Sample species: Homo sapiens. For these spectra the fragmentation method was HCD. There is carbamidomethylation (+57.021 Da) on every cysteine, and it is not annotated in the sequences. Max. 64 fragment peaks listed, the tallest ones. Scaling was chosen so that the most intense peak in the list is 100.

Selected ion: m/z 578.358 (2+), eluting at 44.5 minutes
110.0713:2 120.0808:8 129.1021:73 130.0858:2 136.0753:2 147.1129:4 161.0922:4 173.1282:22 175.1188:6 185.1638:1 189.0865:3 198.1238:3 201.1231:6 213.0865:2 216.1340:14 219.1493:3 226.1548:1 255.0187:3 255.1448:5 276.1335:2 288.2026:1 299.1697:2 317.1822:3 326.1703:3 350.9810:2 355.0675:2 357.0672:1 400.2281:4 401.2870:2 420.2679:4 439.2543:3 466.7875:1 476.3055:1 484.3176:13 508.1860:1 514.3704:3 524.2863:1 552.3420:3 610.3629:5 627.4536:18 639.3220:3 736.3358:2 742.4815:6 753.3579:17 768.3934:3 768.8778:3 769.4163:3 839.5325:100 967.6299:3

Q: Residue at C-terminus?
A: Arginine, i.e. R.

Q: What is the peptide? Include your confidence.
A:
  TSKPDILILR - very strong

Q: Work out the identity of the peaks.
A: 161.0922: a2 | 175.1188: y1 | 189.0865: b2 | 198.1238: internal-SK-H2O | 213.0865: internal-PD | 216.1340: internal-SK | 226.1548: internal-KP | 288.2026: y2 | 299.1697: b3-H2O | 317.1822: b3 | 326.1703: internal-PDI | 401.2870: y3 | 420.2679: y7(2+) | 439.2543: internal-PDIL | 484.3176: y8(2+) | 514.3704: y4 | 552.3420: internal-PDILI | 627.4536: y5 | 742.4815: y6 | 839.5325: y7 | 967.6299: y8

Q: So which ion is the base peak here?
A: m/z 839.5325 is identified as y7, representing the last 7 residues (PDILILR), charge 1+.

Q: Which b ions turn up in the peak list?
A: b2 and b3.